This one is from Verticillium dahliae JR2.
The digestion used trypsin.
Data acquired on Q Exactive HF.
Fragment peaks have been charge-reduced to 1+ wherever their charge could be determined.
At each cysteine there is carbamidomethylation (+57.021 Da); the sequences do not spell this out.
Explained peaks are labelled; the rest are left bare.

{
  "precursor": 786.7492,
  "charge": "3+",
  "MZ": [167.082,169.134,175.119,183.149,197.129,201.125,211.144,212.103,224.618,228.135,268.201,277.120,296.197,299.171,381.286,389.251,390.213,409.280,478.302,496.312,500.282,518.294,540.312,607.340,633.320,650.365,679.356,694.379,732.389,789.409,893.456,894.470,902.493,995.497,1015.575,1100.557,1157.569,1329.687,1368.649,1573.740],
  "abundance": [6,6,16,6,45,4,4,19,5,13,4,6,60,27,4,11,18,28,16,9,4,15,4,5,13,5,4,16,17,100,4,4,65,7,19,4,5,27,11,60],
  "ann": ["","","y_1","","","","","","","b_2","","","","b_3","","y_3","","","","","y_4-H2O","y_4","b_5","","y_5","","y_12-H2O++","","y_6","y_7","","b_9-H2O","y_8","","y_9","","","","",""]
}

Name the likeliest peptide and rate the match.
INAIQAATEASCLILGVDETIR
Confidence in the match: high

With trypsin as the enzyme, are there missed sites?
No missed cleavages.

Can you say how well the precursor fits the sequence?
-0.1 ppm, based on a calculated m/z of 786.7493.

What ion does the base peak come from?
m/z 789.409 is assigned as y_7, that is, the last 7 residues (GVDETIR), charge 1+.

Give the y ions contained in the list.
y1, y3, y4, y5, y6, y7, y8 and y9.